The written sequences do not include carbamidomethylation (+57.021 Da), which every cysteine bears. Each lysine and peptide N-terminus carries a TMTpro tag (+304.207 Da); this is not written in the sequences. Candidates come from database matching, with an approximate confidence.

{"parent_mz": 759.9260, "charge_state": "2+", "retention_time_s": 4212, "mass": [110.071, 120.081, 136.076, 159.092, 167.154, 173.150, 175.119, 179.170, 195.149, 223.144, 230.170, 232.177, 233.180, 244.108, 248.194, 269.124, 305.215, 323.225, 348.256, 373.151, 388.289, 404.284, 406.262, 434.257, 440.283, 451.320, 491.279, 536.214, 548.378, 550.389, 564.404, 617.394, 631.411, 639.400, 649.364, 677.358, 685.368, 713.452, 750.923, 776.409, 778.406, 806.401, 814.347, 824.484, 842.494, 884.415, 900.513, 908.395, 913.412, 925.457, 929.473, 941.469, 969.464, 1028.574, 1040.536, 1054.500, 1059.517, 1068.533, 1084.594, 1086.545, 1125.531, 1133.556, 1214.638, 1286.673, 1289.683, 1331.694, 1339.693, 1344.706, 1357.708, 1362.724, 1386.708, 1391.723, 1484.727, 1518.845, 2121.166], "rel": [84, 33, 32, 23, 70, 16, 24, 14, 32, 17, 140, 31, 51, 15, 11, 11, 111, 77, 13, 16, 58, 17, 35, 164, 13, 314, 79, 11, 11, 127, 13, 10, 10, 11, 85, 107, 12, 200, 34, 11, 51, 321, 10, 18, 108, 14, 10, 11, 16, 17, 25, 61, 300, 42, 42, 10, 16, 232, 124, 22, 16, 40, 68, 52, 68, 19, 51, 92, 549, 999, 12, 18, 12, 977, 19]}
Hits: {"EGWEYVK": "99%"}
Modified residues: only the fixed ones; Theoretical neutral mass: 1517.8375 Da; Error: -0.1 ppm; Matched intensity: 53%; Backbone bonds with an ion: 6 of 6; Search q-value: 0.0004; Protein match: MICOS complex subunit MIC13 (Micos13, M0R719); Protein's organism: Rattus norvegicus; Observed mass: 1517.837 Da; Order not shown by the fragments: none
Fragment assignments:
136.076 Y immonium
159.092 W immonium
305.215 whole tag
373.151 internal GWE
406.262 a1
434.257 b1
451.320 y1
491.279 b2
536.214 internal GWEY
550.389 y2
649.364 a3
677.358 b3
713.452 y3
750.923 p-H2O++
778.406 a4
806.401 b4
824.484 y4-H2O
842.494 y4
941.469 a5
969.464 b5
1028.574 y5
1040.536 a6
1068.533 b6
1518.845 p

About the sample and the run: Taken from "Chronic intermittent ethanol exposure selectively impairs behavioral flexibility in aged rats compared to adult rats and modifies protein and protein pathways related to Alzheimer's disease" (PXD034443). Sample organism: Rattus norvegicus. The sample was digested using trypsin. What were the spectra measured on? Q Exactive HF.